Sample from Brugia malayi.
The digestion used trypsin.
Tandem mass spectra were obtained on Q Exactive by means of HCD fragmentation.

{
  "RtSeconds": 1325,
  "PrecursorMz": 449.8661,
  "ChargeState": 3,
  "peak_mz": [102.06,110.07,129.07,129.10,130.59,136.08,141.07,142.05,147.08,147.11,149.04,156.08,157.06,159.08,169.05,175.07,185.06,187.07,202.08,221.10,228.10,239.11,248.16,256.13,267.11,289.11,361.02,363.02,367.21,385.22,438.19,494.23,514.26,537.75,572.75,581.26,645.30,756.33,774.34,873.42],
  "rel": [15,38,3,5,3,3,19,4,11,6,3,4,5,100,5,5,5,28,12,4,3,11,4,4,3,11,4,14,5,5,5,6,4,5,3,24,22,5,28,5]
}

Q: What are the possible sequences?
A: DASSNVEMEHTK (prob. 99%)

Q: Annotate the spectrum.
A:
imm. E	102.06
imm. H	110.07
y1-H2O	129.10
internal SS-CO	147.08
y1	147.11
internal SS-H2O	157.06
a2	159.08
internal SS	175.07
b2	187.07
internal SN	202.08
internal HT-H2O	221.10
internal HT	239.11
y2	248.16
internal EH	267.11
internal SSN	289.11
y3-H2O	367.21
y3	385.22
y8++	494.23
y4	514.26
y9++	537.75
y10-NH3++	572.75
y10++	581.26
y5	645.30
y6-H2O	756.33
y6	774.34
y7	873.42

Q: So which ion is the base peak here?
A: For m/z 159.08, the assignment is a2: the first 2 residues (DA), charge 1+, minus CO.